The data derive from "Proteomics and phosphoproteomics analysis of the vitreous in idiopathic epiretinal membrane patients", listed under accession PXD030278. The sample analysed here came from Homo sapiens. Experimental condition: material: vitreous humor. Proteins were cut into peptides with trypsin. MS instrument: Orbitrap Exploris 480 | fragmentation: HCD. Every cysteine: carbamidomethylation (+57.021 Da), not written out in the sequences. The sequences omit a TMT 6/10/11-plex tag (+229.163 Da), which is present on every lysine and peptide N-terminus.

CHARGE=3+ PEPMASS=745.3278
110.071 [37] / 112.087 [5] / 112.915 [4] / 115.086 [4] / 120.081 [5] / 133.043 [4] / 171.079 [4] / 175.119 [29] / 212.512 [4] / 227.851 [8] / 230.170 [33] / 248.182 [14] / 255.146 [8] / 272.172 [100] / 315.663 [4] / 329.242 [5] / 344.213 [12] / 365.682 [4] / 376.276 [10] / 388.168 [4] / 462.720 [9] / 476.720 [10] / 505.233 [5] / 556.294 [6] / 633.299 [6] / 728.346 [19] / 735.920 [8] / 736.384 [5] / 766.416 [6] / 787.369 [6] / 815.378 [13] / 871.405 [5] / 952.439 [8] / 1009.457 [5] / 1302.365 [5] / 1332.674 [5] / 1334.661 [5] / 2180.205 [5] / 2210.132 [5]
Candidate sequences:
* NPDGDSHGPWCYTMDPR - firm
Mods: only the fixed ones
Chemical formula: C92[13C]4H137N26[15N]O31S2
Explained intensity: 68%
Bond coverage: 8 of 16
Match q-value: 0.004
Taxon: Homo sapiens
Precursor neutral mass: 2232.962 Da
Assigned peaks: imm H 110.071 | imm R-NH3 112.087 | imm C(cam) 133.043 | y1 175.119 | intact tag 230.170 | y2-NH3 255.146 | y2 272.172 | b1 344.213 | b7^2+ 476.720 | b8^2+ 505.233 | b3 556.294 | b5 728.346 | b6 815.378 | b7 952.439 | b8 1009.457